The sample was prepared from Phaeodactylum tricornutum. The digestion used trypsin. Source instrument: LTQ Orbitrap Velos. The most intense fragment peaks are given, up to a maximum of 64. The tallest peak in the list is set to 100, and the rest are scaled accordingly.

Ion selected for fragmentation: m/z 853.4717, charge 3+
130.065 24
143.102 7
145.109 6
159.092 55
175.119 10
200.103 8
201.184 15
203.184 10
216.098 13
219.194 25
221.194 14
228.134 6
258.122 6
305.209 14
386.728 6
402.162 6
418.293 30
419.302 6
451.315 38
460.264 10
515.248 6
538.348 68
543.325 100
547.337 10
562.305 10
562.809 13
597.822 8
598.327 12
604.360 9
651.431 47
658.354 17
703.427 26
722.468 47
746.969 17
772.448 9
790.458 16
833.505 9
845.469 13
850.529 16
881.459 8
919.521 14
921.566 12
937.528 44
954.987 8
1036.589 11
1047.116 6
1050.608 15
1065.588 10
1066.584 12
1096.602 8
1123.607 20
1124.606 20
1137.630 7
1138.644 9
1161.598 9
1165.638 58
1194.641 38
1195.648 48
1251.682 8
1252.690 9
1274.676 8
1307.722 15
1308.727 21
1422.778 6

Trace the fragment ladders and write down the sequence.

The precursor at m/z 853.4717, charge 3+, has a neutral mass of 2557.393 Da.

Starting from water plus a proton (19.018), the y series reads from the C-terminus:
y1 451.315: +432.297 = K(+304.21)
y2 538.348: +87.033 = S
y3 651.431: +113.083 = L/I
y4 722.468: +71.037 = A
y5 850.529: +128.061 = Q
y6 921.566: +71.037 = A
y7 1036.589: +115.023 = D
y8 1137.630: +101.041 = T
y9 1251.682: +114.052 = N
MH+ exceeds the last y ion by 1306.72, corresponding to unidentified residues

With a proton (1.007) as the starting point, the b ladder from the N-terminus reads:
b1 418.293: +417.286 = L/I with the terminal +304.21
b2 547.337: +129.044 = E
b3 604.360: +57.023 = G
b4 703.427: +99.067 = V
b5 790.458: +87.031 = S
b6 937.528: +147.070 = F
b7 1123.607: +186.079 = W
b8 1194.641: +71.034 = A
b9 1307.722: +113.081 = L/I

Calculated mass 2557.400 Da; matched peptide [iTRAQ8plex]-IEGVSFWALNTDAQALSK[iTRAQ8plex]. The ladders do not distinguish L from I.

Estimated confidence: 99%
Fragment matches: y2 = 538.348, immonium W = 159.092, b8 isotope = 1195.648, y3 = 651.431, y4 = 722.468, b6 = 937.528, b8 = 1194.641, y1 = 451.315, b1 = 418.293, b4 = 703.427, b9 isotope = 1308.727, b7 isotope = 1124.606, b7 = 1123.607, b5 = 790.458, y5 = 850.529, b9 = 1307.722, b6-H2O = 919.521, cleaved tag = 305.209, internal NT = 216.098, y6 = 921.566, y7 = 1036.589, b2 = 547.337, b5-H2O = 772.448, y5-NH3 = 833.505, y9 isotope = 1252.690, b3 = 604.360, y9 = 1251.682, internal AQ = 200.103, y8 = 1137.630, internal LN = 228.134, internal NTDA = 402.162, internal WA = 258.122